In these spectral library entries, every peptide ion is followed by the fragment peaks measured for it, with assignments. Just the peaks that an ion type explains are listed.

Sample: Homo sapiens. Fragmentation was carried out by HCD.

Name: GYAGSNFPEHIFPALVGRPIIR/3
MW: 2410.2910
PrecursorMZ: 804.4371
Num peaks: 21
175.12 10 y1+
193.10 17 a2+
221.09 10 b2+
292.13 7 b3+
546.35 4 y10++
619.89 13 y11++
676.43 10 y12++
707.39 12 y19+++
731.08 13 y20+++
744.96 16 y13++
745.47 17 y13++ 13C
798.43 7 prec-H2O+++
858.01 100 y15++
931.54 15 y16++
932.04 24 y16++ 13C
988.57 10 y17++
989.06 16 y17++ 13C
1032.08 4 y18++
1060.60 15 y19++
1074.67 4 y10-NH3+
1096.11 8 y20++
Confidence: 0.99

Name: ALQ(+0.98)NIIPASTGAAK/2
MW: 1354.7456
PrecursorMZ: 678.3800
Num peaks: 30
129.10 3 y1-H2O+
130.09 1 y1-NH3+
147.11 2 y1+
157.13 12 a2+
185.13 15 b2+
200.14 2 y2-H2O+
228.13 2 int. NI
244.09 10 int. Q(+0.98)N
314.17 3 b3+
329.18 2 y4-NH3+
341.22 1 int. NII
346.21 5 y4+
357.18 9 int. LQ(+0.98)N
411.19 4 b4-NH3+
428.21 16 b4+
447.25 3 y5+
470.26 6 int. LQ(+0.98)NI
485.24 2 int. PASTGA
513.31 7 a5+
524.27 9 b5-NH3+
534.29 5 y6+
541.30 16 b5+
605.33 2 y7+
684.37 1 y8-H2O+
702.38 100 y8+
797.45 2 y9-H2O+
815.46 54 y9+
928.54 8 y10+
1042.57 10 y11+
1171.62 4 y12+
Confidence: 0.98